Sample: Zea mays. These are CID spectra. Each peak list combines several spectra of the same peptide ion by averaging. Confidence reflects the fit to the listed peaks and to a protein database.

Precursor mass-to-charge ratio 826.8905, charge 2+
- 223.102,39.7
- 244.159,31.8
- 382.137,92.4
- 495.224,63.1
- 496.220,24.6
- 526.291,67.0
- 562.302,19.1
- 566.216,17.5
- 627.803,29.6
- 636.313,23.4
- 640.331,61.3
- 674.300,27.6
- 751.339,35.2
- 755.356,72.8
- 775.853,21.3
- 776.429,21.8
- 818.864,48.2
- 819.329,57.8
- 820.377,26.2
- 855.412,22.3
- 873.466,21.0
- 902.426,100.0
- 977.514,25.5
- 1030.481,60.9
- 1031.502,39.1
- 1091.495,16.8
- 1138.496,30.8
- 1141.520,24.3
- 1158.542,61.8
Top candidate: SYMLQQFDNPANPK [0.99]
Mods: none
Molecular formula: C73H109N19O23S
Theoretical neutral mass: 1651.7664 Da
Explained intensity: 67%
Bond coverage: 8 of 13
Peak annotations: a2 at 223.102 | y2 at 244.159 | b3 at 382.137 | b4 at 495.224 | b4 isotope at 496.220 | y5 at 526.291 | y11-NH3++ at 627.803 | y11++ at 636.313 | y6 at 640.331 | b6 at 751.339 | y7 at 755.356 | y8 at 902.426 | y9 at 1030.481 | y10-NH3 at 1141.520 | y10 at 1158.542